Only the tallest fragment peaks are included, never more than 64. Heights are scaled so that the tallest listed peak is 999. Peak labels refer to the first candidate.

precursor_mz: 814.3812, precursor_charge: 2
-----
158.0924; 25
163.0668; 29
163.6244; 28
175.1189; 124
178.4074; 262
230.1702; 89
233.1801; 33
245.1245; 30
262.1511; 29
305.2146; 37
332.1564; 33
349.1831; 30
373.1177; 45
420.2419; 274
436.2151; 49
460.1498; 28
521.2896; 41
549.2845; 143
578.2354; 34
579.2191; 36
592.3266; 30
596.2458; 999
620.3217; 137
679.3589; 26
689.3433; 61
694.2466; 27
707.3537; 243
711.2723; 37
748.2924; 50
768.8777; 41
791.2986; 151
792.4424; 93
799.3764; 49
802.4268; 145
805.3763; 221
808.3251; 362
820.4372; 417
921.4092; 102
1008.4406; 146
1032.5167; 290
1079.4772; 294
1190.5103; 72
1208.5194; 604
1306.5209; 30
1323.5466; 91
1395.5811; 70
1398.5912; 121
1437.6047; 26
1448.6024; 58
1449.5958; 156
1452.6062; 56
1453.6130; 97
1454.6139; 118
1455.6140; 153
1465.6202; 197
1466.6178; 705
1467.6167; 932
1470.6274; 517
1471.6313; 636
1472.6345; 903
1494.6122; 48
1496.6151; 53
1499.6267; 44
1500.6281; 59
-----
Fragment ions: y1 +R (175.1189); y2 +S (262.1511); y3 +S (349.1831); y4 +S (436.2151); y5 +C[+57.0215] (596.2458); y6 +D (711.2723); y7 +P (808.3251); y8 +L (921.4092); y9 +S (1008.4406); y10 +A (1079.4772); y11 +E (1208.5194); b1 +[+304.2071]-D (420.2419); b2 +E (549.2845); b3 +A (620.3217); b4 +S (707.3537); b5 +L (820.4372); b7 +PD (1032.5167); y1-17 (158.0924); y2-17 (245.1245); y3-17 (332.1564); y5-18 (578.2354); y5-17 (579.2191); y6-17 (694.2466); y7-17 (791.2986); y11-18 (1190.5103); b4-18 (689.3433); b5-18 (802.4268); a2 (521.2896); a3 (592.3266); a4 (679.3589); a5 (792.4424); parent-18(2+) (805.3763); internal PDC[+57.0215] (373.1177); internal PDC[+57.0215]S (460.1498); intact tag (305.2146)
Leading candidate: [+304.2071]-DEASLPDC[+57.0215]SSSR
Reliability: very strong, 99%
PTMs: a TMTpro tag on the N-terminus and carbamidomethylation on C8
Molecular formula: C58[13C]7H107N17[15N]2O27S
Cleavages seen: 11 of 11
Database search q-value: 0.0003
From protein: Myocardin-related transcription factor B (MRTFB, Q9ULH7)
Species: Homo sapiens
Observed mass: 1626.748 Da
Residues whose order the peaks leave open: none

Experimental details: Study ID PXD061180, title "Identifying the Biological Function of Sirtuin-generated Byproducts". The sample was prepared from Homo sapiens. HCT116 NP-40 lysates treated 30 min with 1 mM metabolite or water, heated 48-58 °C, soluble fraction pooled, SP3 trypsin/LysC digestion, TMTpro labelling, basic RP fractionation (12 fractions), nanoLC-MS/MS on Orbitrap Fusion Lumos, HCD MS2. Sample details: strain: HCT116; material: cell lysate; extract: soluble fraction after 48-58 °C heat gradient; multiplexed treatments: water control, O-acetyl-ADP-ribose, ADP-ribose, nicotinamide, NAD, AMP (1 mM each). enzyme=trypsin. MS2 spectra: HCD, acquired on Orbitrap Fusion Lumos.